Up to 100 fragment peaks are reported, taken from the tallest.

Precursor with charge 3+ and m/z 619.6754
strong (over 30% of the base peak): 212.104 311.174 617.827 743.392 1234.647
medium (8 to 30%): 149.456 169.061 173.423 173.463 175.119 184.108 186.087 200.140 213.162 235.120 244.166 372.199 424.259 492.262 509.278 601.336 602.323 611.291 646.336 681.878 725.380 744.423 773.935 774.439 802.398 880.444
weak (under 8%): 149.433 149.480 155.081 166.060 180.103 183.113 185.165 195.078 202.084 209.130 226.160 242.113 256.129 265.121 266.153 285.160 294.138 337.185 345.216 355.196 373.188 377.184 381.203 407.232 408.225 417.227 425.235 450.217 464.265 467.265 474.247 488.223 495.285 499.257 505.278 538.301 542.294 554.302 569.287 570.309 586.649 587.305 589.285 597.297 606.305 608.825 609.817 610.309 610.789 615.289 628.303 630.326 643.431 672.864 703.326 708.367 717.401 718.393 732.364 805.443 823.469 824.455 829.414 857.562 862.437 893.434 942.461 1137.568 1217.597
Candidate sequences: {"[+26.0157]-GQVLAKPGSIHPHTNFK": 0.85}
PTMs: an acetaldehyde adduct on the N-terminus
Calculated mass: 1856.0057 Da
Precursor mass error: -0.7 ppm
Intensity explained: 56%
Cleavages seen: 11 of 16
Protein: Elongation factor Tu (tuf, Q8R603)
Species: Fusobacterium nucleatum
Order taken from the database: G1-Q2, G8-I10, N15-K17
Annotation: 212.104 b2 | 743.392 y6 | 1234.647 y11 | 311.174 b3 | 617.827 y11(2+) | 200.140 internal-AK | 184.108 a2 | 492.262 internal-PGSIH | 424.259 b4 | 509.278 y4 | 235.120 internal-HP | 681.878 y12(2+) | 646.336 y5 | 725.380 y6-18 | 372.199 y6(2+) | 880.444 y7 | 774.439 y14(2+) 13C | 213.162 internal-VL | 773.935 y14(2+) | 155.081 internal-PG | 823.469 y15(2+) | 862.437 y7-18 | 408.225 y3 | 1217.597 y11-17 | 608.825 y11-18(2+) | 717.401 y13(2+) | 407.232 b4-17 | 1137.568 y10 | 569.287 y10(2+) | 672.864 y12-18(2+) | 185.165 internal-VL-28 | 242.113 internal-PGS | 195.078 b2-17

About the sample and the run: The sample was sourced from Fusobacterium nucleatum subsp. nucleatum ATCC 23726. Experimental condition: strain: ATCC 23726. The proteins had been digested by trypsin. Recorded with HCD fragmentation (instrument: Orbitrap Fusion).